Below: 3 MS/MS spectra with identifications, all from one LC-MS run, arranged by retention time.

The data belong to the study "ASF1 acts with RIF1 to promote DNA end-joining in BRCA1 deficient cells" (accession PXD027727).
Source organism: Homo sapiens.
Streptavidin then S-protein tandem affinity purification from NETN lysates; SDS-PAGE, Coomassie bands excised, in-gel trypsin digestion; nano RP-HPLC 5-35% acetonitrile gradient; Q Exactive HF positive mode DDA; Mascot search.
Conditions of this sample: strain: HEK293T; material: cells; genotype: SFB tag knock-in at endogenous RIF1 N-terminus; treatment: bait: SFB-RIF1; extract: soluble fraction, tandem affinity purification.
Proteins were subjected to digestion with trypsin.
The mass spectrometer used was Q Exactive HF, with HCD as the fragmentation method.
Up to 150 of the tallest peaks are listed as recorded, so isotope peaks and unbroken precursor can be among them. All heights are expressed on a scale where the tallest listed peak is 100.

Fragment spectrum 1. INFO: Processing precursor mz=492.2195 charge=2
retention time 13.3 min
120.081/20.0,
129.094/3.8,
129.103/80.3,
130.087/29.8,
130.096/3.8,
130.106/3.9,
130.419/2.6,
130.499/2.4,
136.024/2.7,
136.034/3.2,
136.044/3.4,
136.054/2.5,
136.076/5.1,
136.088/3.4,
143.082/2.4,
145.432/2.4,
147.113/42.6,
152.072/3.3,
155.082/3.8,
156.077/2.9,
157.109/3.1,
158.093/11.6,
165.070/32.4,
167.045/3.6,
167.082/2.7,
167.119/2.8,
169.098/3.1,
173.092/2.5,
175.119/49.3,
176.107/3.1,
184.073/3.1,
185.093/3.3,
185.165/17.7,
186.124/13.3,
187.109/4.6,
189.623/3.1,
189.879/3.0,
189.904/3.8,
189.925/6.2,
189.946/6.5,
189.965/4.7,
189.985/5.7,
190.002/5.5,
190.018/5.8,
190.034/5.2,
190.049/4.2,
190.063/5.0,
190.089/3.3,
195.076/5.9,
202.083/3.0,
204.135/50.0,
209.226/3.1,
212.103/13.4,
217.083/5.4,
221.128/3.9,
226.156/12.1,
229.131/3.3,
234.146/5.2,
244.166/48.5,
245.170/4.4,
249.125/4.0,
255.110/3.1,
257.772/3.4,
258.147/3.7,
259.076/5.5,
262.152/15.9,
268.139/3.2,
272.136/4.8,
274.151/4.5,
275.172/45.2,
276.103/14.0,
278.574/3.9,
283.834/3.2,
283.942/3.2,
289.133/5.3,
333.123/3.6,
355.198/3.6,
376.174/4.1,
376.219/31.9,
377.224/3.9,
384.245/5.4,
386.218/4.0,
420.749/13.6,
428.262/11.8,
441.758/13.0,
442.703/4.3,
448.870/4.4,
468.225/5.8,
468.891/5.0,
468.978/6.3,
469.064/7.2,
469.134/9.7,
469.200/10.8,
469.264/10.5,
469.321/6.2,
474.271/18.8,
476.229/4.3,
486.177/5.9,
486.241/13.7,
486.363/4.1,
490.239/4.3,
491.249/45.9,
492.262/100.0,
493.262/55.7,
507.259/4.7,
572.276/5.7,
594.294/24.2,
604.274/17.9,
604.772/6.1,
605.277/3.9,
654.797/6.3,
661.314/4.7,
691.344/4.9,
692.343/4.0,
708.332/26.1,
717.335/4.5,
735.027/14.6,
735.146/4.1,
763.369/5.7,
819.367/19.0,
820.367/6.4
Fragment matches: y1+ (147.113), y2+ (204.135), y3+ (275.172), y4+ (376.219), y5+ (507.259), y6+ (594.294), y7+ (708.332), b2+ (276.103), y1-H2O+ (129.103), y1-NH3+ (130.087), y2-H2O+ (186.124), y2-NH3+ (187.109), y3-NH3+ (258.147), y5-NH3+ (490.239), y6-NH3++ (289.133), y8-NH3+ (819.367), b2-CH4SO+ (212.103), b2-NH3+ (259.076), int NSM (333.123), y1-H2O+ M+1 (130.106), y4+ M+1 (377.224), y8-NH3+ M+1 (820.367)
Putative IDs:
- M(+15.99)QNSMTAGK (0.99)
Chemical formula: C37H66N12O15S2
Backbone bonds with an ion: 7 of 8

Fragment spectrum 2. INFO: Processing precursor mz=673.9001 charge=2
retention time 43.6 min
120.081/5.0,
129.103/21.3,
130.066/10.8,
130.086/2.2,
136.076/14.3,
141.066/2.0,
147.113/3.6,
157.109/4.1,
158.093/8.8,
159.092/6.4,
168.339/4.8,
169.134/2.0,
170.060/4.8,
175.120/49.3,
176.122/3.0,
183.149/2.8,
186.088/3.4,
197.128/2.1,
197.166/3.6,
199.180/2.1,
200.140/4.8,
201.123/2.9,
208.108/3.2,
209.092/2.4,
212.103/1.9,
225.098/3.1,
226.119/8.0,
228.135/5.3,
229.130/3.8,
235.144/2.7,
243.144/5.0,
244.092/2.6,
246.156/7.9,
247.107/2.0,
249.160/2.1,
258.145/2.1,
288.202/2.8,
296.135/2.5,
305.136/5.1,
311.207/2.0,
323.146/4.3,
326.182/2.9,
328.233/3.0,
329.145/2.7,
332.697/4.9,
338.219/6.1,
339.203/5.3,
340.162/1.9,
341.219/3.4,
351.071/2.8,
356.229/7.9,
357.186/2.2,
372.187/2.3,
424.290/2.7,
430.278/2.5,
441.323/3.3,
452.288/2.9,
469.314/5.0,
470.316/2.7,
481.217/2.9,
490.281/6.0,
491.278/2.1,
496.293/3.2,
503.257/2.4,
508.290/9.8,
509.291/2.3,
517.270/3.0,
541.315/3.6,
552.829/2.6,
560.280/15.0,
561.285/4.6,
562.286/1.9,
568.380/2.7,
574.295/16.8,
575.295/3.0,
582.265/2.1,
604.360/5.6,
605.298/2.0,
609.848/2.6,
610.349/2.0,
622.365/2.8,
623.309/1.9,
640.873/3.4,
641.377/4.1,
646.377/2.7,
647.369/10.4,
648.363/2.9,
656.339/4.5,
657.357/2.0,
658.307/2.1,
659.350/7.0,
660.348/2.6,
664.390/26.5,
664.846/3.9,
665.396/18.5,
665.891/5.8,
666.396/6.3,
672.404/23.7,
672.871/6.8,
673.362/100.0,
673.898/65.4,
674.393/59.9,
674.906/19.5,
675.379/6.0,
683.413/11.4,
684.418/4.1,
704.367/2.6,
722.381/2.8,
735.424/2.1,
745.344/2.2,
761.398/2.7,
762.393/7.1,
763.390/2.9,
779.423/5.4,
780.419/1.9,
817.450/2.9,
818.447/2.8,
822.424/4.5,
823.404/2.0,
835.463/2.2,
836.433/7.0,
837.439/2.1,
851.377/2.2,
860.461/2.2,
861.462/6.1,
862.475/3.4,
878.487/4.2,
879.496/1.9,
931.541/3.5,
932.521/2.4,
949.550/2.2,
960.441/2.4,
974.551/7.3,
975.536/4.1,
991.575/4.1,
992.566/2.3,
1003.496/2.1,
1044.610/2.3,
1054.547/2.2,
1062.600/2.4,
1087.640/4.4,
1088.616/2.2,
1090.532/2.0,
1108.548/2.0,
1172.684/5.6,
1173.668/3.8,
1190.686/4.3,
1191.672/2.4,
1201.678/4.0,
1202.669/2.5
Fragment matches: y1+ (175.120), y5+ (664.390), y5++ (332.697), y6+ (779.423), y7+ (878.487), y8+ (991.575), y8++ (496.293), y9++ (552.829), y10++ (609.848), b2+ (243.144), b3+ (356.229), b4+ (469.314), b5+ (568.380), b6+ (683.413), b10+ (1172.684), y1-H2O+ (157.109), y1-NH3+ (158.093), y5-NH3+ (647.369), y6-H2O+ (761.398), y6-NH3+ (762.393), y7-H2O+ (860.461), y7-NH3+ (861.462), y8-NH3+ (974.551), y9-NH3+ (1087.640), y10-NH3+ (1201.678), b2-NH3+ (226.119), b3-H2O+ (338.219), b3-NH3+ (339.203), b4-NH3+ (452.288), a3+ (328.233), a4+ (441.323), precursor++ (673.898), int NI-CO (200.140), int NI (228.135), int NIL (341.219), int YGLR (490.281), immonium Y (136.076), y1+ M+1 (176.122), b4+ M+1 (470.316), y10++ M+1 (610.349), y5+ M+1 (665.396), y5+ M+2 (666.396), b6+ M+1 (684.418), y6-NH3+ M+1 (763.390), y7+ M+1 (879.496)
Putative IDs:
- KNILVDYGLRR (0.99)
Chemical formula: C60H103N19O16
Backbone bonds with an ion: 7 of 10

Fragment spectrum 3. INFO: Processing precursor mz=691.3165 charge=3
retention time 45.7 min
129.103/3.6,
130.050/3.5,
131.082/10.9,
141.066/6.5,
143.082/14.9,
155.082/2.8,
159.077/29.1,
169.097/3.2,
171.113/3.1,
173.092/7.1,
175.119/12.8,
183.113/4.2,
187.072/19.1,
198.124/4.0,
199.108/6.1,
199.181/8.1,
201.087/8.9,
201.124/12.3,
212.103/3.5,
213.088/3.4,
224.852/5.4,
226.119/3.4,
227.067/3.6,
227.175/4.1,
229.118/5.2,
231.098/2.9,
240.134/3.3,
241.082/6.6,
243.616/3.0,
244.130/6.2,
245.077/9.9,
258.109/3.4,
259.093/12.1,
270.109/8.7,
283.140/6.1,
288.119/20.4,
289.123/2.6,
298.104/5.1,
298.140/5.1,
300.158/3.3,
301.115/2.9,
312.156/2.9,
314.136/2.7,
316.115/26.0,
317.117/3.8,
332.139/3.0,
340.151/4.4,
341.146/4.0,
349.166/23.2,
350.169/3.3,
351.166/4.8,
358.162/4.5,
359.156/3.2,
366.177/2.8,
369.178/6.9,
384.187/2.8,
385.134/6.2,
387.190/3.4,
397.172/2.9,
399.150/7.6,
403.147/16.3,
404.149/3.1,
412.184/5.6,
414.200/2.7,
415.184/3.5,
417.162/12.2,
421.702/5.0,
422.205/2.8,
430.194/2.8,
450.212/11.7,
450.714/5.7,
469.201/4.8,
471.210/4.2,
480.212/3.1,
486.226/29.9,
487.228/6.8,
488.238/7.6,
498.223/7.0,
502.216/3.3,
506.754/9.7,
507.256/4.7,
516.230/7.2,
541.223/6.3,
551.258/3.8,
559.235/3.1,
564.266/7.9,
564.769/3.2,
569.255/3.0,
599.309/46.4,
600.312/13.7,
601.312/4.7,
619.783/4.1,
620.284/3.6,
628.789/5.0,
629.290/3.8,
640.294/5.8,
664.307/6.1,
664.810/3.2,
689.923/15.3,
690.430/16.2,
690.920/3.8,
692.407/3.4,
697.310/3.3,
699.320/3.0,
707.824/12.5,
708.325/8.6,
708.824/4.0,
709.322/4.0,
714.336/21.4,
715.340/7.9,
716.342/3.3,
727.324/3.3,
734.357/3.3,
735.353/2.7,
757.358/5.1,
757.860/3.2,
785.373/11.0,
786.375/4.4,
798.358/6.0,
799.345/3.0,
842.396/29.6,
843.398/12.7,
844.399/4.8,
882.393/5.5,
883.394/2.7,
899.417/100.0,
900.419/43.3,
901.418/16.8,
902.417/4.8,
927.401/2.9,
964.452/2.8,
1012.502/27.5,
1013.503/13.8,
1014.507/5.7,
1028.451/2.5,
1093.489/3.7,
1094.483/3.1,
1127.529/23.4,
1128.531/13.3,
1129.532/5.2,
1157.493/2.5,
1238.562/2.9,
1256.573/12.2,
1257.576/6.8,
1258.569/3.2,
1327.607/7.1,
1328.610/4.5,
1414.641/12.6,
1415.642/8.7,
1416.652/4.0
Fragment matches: y1+ (175.119), y2+ (349.166), y3+ (486.226), y3++ (243.616), y4+ (599.309), y4++ (300.158), y5+ (714.336), y6+ (785.373), y7+ (842.396), y7++ (421.702), y8+ (899.417), y8++ (450.212), y9+ (1012.502), y9++ (506.754), y10+ (1127.529), y10++ (564.266), y11+ (1256.573), y11++ (628.789), y12+ (1327.607), y12++ (664.307), y13+ (1414.641), y13++ (707.824), y14++ (757.358), b2+ (143.082), b3+ (244.130), b5+ (430.194), b6+ (559.235), y2-NH3+ (332.139), y3-NH3+ (469.201), y5-NH3+ (697.310), y6-H2O++ (384.187), y8-NH3+ (882.393), y11-H2O+ (1238.562), y11-H2O++ (619.783), b3-H2O+ (226.119), b4-H2O+ (283.140), b5-H2O+ (412.184), b6-H2O+ (541.223), b7-H2O+ (640.294), b8-H2O+ (727.324), b9-H2O+ (798.358), b10-H2O+ (927.401), int TG-CO (131.082), int TG-H2O (141.066), int AT-H2O (155.082), int TG (159.077), int LG (171.113), int AT (173.092), int GE (187.072), int AE (201.087), int EV-CO (201.124), int ED-H2O (227.067), int EV (229.118), int EE-CO (231.098), int EE-H2O (241.082), int ED (245.077), int EE (259.093), int TGE-H2O (270.109), int TGE (288.119), int GEE-H2O (298.104), int GGAD (301.115), int GEE (316.115), int EEV-H2O (340.151), int EEV (358.162), int ATGE (359.156), int DLH (366.177), int EVSA (387.190), int SAED (403.147), int GEEV (415.184), int TGEE (417.162), int TGE M+1 (289.123), int GEE M+1 (317.117), y2+ M+1 (350.169), int SAED M+1 (404.149), y7++ M+1 (422.205), y8++ M+1 (450.714), y3+ M+1 (487.228), y9++ M+1 (507.256), y10++ M+1 (564.769), y4+ M+1 (600.312), y4+ M+2 (601.312), y11-H2O++ M+1 (620.284), y11++ M+1 (629.290), y12++ M+1 (664.810), y13++ M+1 (708.325), y13++ M+2 (708.824), y13++ M+3 (709.322), y5+ M+1 (715.340), y5+ M+2 (716.342), y14++ M+1 (757.860), y6+ M+1 (786.375), y7+ M+1 (843.398), y7+ M+2 (844.399), y8-NH3+ M+1 (883.394), y8+ M+1 (900.419), y8+ M+2 (901.418), y8+ M+3 (902.417), y9+ M+1 (1013.503), y9+ M+2 (1014.507), y10+ M+1 (1128.531), y10+ M+2 (1129.532), y11+ M+1 (1257.576), y11+ M+2 (1258.569), y12+ M+1 (1328.610), y13+ M+1 (1415.642), y13+ M+2 (1416.652)
Putative IDs:
- AATGEEVSAEDLGGADLHC[+71.0371]R (0.90)